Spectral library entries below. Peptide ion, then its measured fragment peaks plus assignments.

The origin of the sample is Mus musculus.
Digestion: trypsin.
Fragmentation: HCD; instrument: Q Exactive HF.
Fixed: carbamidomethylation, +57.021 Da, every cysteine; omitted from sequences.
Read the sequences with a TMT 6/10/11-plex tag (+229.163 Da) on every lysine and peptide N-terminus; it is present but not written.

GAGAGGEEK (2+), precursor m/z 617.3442
  125.386 3
  140.082 4
  158.092 12
  173.150 4
  175.119 27
  176.160 11
  186.153 13
  188.160 13
  199.119 10
  227.114 4
  230.170 100 (intact tag)
  230.177 12
  242.666 3
  244.093 3 (GGE internal)
  246.165 3
  248.181 61
  248.187 6
  259.197 4 (a1)
  273.212 3
  287.192 15 (b1)
  301.423 26
  301.433 6
  313.244 3
  330.234 11 (a2)
  330.911 3
  344.249 3
  350.194 5
  352.209 3
  358.229 14 (b2)
  376.275 22 (y1)
  415.251 10 (b3)
  432.168 3
  442.313 4
  453.282 3
  458.292 10 (a4)
  461.865 3
  470.308 4
  486.288 12 (b4)
  487.308 4 (y2-H2O)
  488.319 5
  505.318 17 (y2)
  515.167 3
  543.308 3 (b5)
  544.326 3
  547.980 3
  582.324 3 (b6-H2O)
  600.333 14 (b6)
  634.362 3 (y3)
  661.881 3
  668.393 3
  701.379 11 (a7)
  726.332 5
  726.367 3
  729.374 16 (b7)
  748.403 10 (y5)
  858.412 3 (b8)
  876.423 4
  876.464 4 (y7)
  947.497 3 (y8)
  1004.518 3
  1075.561 22
  1076.559 26
  1078.568 13
  1079.570 18
Probability: 99%

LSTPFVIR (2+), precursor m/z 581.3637
  120.081 7 (Imm-F)
  156.113 15
  157.108 3 (y1-H2O)
  158.092 20 (y1-NH3)
  173.150 4
  175.119 100 (y1)
  175.156 3
  176.160 5
  185.165 10 (VI-CO internal)
  186.153 6
  188.160 12
  213.160 7 (VI internal)
  217.134 18 (PF-CO internal)
  230.170 92 (intact tag)
  230.176 6
  245.128 43 (PF internal)
  248.181 4
  268.129 4
  271.176 18 (y2-NH3)
  288.203 11 (y2)
  301.427 11
  315.259 24 (a1)
  316.202 4 (y5++)
  343.254 27 (b1)
  344.197 39 (PFV internal)
  346.176 6 (TPF internal)
  370.245 9 (y3-NH3)
  387.271 6 (y3)
  402.291 4 (a2)
  412.275 3 (b2-H2O)
  429.285 4
  430.286 23 (b2)
  433.207 4 (STPF internal)
  445.244 3 (TPFV internal)
  457.281 6 (PFVI internal)
  487.307 11
  489.359 3
  503.339 10 (a3)
  513.323 20 (b3-H2O)
  531.334 77 (b3)
  566.385 4
  584.360 5
  610.377 3 (b4-H2O)
  614.366 13 (y5-NH3)
  631.392 19 (y5)
  726.568 3
  731.428 4
  732.441 8 (y6)
  747.460 27 (a5)
  775.455 66 (b5)
  819.472 23 (y7)
  846.529 13 (a6)
  874.524 15 (b6)
  932.555 9
  959.567 4
  960.565 5
  962.573 3
  963.574 4
  986.570 3
  987.569 4
  989.576 3
  1003.593 23
  1004.593 33
  1007.601 25
Probability: 99%

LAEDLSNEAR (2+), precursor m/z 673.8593
  136.076 13
  157.061 2
  158.092 11 (y1-NH3)
  171.113 2
  173.150 7
  175.119 32 (y1)
  176.160 3
  178.053 3
  186.124 2
  186.153 6
  188.160 9
  195.088 2
  210.025 3
  213.690 16
  213.697 21
  214.082 2
  229.130 6 (y2-NH3)
  229.167 2
  230.170 100 (intact tag)
  230.176 7
  239.114 2
  244.093 3
  246.156 35 (y2)
  248.181 25
  248.187 3
  301.426 14
  314.098 2
  315.259 19 (a1)
  316.113 9 (AED internal)
  343.254 25 (b1)
  349.243 3
  350.195 2
  376.275 22
  377.238 8
  414.291 3 (b2)
  442.322 2
  447.312 22
  473.702 2
  504.335 3
  515.340 2 (a3)
  529.355 3
  540.302 14
  543.334 3 (b3)
  584.372 3
  591.365 2
  658.361 37 (b4)
  685.422 2
  689.357 26 (y6)
  703.365 9
  771.445 7 (b5)
  790.397 3
  792.404 2
  804.383 3 (y7)
  830.087 2
  840.463 2 (b6-H2O)
  858.477 4 (b6)
  934.444 2
  972.518 7 (b7)
  1004.462 3 (y9)
  1174.568 3
  1188.582 3
  1189.582 9
  1192.589 6
  1258.076 2
Probability: 99%

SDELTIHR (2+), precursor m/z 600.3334
  120.081 2
  136.076 8
  145.925 3
  151.440 2
  155.093 11
  156.077 11
  157.108 3 (y1-H2O)
  158.092 16 (y1-NH3)
  166.061 3
  167.093 8
  173.150 4
  175.119 100 (y1)
  180.088 2
  186.153 8
  190.869 2
  213.635 46
  220.864 2
  230.170 56 (intact tag)
  230.177 3
  234.135 2
  245.077 3 (DE internal)
  248.181 31
  248.187 4
  251.150 9 (IH internal)
  252.145 27
  273.212 2
  277.141 4
  278.125 12
  289.207 2 (a1)
  295.151 25 (y2-NH3)
  301.427 17
  312.178 11 (y2)
  317.202 7 (b1)
  352.197 3 (TIH internal)
  376.276 10
  408.236 3 (y3-NH3)
  425.262 7 (y3)
  432.229 35 (b2)
  441.198 2
  533.278 3 (a3)
  561.272 39 (b3)
  602.335 2
  603.274 3
  621.381 2 (y5-H2O)
  639.393 11 (y5)
  646.360 3 (a4)
  674.357 30 (b4)
  686.067 2
  731.379 17
  747.407 8 (a5)
  757.393 30 (b5-H2O)
  768.436 22 (y6)
  775.404 53 (b5)
  779.117 3
  816.467 2
  860.494 3 (a6)
  870.475 11 (b6-H2O)
  888.486 8 (b6)
  908.485 2
  1027.523 3
  1041.533 9
  1042.534 9
  1044.540 8
  1045.543 20
Probability: 99%

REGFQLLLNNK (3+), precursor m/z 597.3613
  120.081 33 (Imm-F)
  136.076 3
  158.092 4
  175.119 23
  176.160 4
  186.153 4
  199.180 7
  228.134 3 (LN internal)
  230.163 3
  230.170 100 (intact tag)
  230.176 11
  248.181 13
  273.119 3
  301.419 5
  301.430 20
  313.243 4
  315.259 4
  330.269 3
  343.254 7
  344.248 5
  368.718 3
  369.220 3
  376.275 21 (y1)
  386.271 4 (b1)
  410.237 25
  424.234 25 (b5++)
  466.778 13
  473.292 4 (y2-NH3)
  480.285 4
  480.778 8 (b6++)
  481.278 8 (b6++ isotope)
  490.318 34 (y2)
  498.287 4 (b2-NH3)
  537.819 3
  555.310 12 (b3-NH3)
  570.308 3
  587.335 13 (y3-NH3)
  601.394 3
  604.361 37 (y3)
  615.331 9
  674.382 8
  691.409 8 (a4)
  700.420 3 (y4-NH3)
  702.377 14 (b4-NH3)
  717.446 25 (y4)
  719.405 10 (b4)
  725.705 8
  725.742 4
  736.428 4
  802.440 4
  805.483 3
  819.465 13 (a5)
  830.435 20 (b5-NH3)
  830.530 9 (y5)
  847.462 21 (b5)
  932.552 20 (a6)
  943.520 7 (b6-NH3)
  960.547 15 (b6)
  1029.610 3
  1036.565 7
  1039.572 4
  1045.631 3
  1046.637 9
  1057.605 3
Probability: 99%

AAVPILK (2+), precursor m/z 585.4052
  120.081 8
  120.296 2
  136.076 6
  158.092 2
  173.150 7
  175.119 7
  176.160 3
  182.092 8
  183.149 15 (PI-CO internal)
  186.153 7
  188.160 9
  211.144 14 (PI internal)
  218.150 3
  228.929 9
  229.167 2
  230.164 3
  230.170 85 (intact tag)
  230.176 13
  246.939 9
  248.181 39
  248.187 4
  273.212 18 (a1)
  273.219 2
  301.206 34 (b1)
  301.426 19
  324.228 3 (PIL internal)
  328.854 2
  331.234 3
  332.230 2
  344.248 24 (a2)
  346.864 3
  359.212 4
  372.244 100 (b2)
  374.224 2
  376.275 37 (y1)
  386.260 2
  421.040 2
  427.494 2
  427.770 3
  428.779 2
  429.769 7
  441.301 2
  443.317 22 (a3)
  471.312 51 (b3)
  489.359 38 (y2)
  489.738 2
  541.371 2
  542.370 2
  544.380 3
  545.378 3
  559.794 2
  568.365 2 (b4)
  666.115 2
  681.450 8 (b5)
  699.462 3
  699.497 73 (y4)
  725.636 2
  725.667 3
  798.564 6 (y5)
  869.604 3 (y6)
  948.962 2
  982.430 2
  1011.680 5
  1015.681 2
Probability: 95%